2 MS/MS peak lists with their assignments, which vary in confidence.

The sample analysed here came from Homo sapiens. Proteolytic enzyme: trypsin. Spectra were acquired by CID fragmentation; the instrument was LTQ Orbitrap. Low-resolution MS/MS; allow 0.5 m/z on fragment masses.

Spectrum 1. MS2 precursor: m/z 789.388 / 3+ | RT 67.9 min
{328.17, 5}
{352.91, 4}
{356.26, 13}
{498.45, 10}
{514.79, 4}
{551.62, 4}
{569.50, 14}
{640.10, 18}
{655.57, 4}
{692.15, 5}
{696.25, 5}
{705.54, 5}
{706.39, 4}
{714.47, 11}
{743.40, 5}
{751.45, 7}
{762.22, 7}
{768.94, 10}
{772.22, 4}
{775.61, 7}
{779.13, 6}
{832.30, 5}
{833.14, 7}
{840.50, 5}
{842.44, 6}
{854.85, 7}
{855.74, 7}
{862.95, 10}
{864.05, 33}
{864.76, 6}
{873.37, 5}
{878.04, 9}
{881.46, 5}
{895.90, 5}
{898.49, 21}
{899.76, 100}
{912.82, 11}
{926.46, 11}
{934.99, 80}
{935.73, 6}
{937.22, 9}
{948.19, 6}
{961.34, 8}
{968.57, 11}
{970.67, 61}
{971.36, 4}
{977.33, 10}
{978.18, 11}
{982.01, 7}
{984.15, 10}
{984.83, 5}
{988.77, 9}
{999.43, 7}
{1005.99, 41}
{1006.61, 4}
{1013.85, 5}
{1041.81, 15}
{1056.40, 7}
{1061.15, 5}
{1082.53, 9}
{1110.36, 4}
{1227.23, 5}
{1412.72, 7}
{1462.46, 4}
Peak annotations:
864.05,y21^2
899.76,y22^2
934.99,y23^2
970.67,y24^2
1005.99,y25^2
1041.81,y26^2
356.26,b5
498.45,b7
569.50,b8
988.77,b26^2
898.49,y9-H2O
Peptide: AAAAAAAAAAAAAAAGAGAGAKQTPADGEA
Probability: 60%

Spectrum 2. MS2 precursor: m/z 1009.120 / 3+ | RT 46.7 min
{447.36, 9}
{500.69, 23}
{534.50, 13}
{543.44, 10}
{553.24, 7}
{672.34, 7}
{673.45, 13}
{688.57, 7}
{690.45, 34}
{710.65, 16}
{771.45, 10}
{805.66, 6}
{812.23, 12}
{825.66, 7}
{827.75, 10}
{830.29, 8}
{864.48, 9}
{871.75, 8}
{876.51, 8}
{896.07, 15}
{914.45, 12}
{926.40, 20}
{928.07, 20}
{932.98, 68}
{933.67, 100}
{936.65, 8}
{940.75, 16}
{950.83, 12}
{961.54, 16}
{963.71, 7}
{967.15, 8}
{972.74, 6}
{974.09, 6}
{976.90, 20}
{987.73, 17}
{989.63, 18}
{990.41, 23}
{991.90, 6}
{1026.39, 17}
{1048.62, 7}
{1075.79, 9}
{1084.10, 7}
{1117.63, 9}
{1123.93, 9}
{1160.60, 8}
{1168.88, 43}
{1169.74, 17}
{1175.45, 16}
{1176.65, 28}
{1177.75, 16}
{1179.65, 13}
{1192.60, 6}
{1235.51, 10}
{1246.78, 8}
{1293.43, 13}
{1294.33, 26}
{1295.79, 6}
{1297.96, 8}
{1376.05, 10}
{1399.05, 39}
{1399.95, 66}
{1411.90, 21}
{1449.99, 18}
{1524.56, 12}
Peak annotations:
447.36,y5
534.50,y6
690.45,y8
805.66,y9
876.51,y10
989.63,y11
1175.45,y13
1524.56,y16
1399.05,y29^2
976.90,y30^3
500.69,b9^2
961.54,b19^2
1075.79,b21^2
1168.88,b23^2
1246.78,b25^2
1411.90,b29^2
672.34,y8-H2O
673.45,y8-NH3
Peptide: PMPNPNPNHPSSSGSFSDADLADGVSGGEGK
Probability: 90%
Bond coverage: 13 of 30